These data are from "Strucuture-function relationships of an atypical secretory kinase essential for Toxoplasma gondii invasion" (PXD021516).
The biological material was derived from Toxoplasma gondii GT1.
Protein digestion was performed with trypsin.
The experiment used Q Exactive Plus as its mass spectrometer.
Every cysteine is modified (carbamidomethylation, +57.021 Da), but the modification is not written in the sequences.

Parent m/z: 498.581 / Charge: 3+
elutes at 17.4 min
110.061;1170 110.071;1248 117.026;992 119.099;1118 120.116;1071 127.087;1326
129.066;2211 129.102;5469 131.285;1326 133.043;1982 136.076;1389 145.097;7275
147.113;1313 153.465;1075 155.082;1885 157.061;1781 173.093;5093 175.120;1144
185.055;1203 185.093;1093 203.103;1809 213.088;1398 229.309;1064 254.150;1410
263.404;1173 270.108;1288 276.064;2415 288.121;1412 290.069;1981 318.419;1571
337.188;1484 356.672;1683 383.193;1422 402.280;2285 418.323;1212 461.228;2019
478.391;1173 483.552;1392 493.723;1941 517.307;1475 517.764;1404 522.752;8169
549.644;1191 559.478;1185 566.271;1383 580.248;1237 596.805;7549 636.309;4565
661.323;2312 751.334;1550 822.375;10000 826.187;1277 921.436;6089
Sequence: ATEGTIVADKNCSK
Certainty: 0.99
Competing matches: none
Mods: only the fixed ones
Elemental formula: C60H104N18O24S
Calculated monoisotopic mass: 1492.7192 Da
Share of listed intensity explained: 51%
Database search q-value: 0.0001
Peak labels:
- 822.375: y(7)
- 596.805: y(11)^2
- 145.097: a(2)
- 921.436: y(8)
- 129.102: y(1)-H2O
- 173.093: b(2)
- 636.309: y(5)
- 661.323: y(12)^2
- 461.228: y(8)^2
- 133.043: immonium C(cam)
- 155.082: b(2)-H2O
- 751.334: y(6)
- 288.121: int(TEG)
- 517.764: y(9)^2
- 147.113: y(1)
- 270.108: int(TEG-H2O)